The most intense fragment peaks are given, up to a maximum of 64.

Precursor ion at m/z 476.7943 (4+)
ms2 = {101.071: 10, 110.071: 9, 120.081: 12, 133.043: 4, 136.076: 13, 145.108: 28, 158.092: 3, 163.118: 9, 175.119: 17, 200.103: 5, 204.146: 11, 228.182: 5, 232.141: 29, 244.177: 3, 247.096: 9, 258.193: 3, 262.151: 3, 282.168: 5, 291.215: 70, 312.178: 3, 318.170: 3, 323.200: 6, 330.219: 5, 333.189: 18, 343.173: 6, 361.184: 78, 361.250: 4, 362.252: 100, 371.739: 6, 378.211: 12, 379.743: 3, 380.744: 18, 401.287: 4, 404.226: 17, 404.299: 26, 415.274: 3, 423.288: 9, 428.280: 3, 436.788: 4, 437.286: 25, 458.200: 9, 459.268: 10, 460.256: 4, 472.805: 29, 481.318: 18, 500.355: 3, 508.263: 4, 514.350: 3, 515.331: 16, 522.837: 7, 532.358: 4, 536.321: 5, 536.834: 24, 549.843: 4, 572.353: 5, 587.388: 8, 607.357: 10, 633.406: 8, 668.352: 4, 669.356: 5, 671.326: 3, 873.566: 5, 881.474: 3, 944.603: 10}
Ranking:
- [iTRAQ4plex]-LK[iTRAQ4plex]ETLAQAQTQLK[iTRAQ4plex] (very strong, 99%)
PTMs: an iTRAQ 4-plex tag on the N-terminus, an iTRAQ 4-plex tag on K2 and an iTRAQ 4-plex tag on K13; Elemental formula: C76[13C]9H150N21[15N]3O24; Explained intensity: 37%; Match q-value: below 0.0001; Protein match: Tektin-1 (Tekt1, Q9DAJ2); Location: 351-363; Taxon: Mus musculus; Measured neutral mass: 1903.148 Da; Order taken from the database: K2-E3
Annotated peaks: 101.071 is Q immonium, 145.108 is intact tag, 258.193 is b1, 291.215 is y1, 330.219 is b3++, 371.739 is b4-H2O++, 380.744 is b4++, 404.299 is y2, 428.280 is b5-H2O++, 437.286 is b5++, 472.805 is b6++, 514.350 is y3-H2O, 515.331 is y3-NH3, 532.358 is y3, 536.834 is b7++, 572.353 is b8++, 633.406 is y4, 873.566 is b5, 944.603 is b6

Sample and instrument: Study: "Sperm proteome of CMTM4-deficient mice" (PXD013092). Organism(s): Mus musculus. Pooled sperm proteins reduced with DTT, alkylated with iodoacetamide, trypsin digested overnight, iTRAQ labelled; analysed on a Q Exactive. Experimental condition: material: sperm; itraq mix: Cmtm4 knockout and wild type. Digestion enzyme: trypsin. Instrument of acquisition: Q Exactive.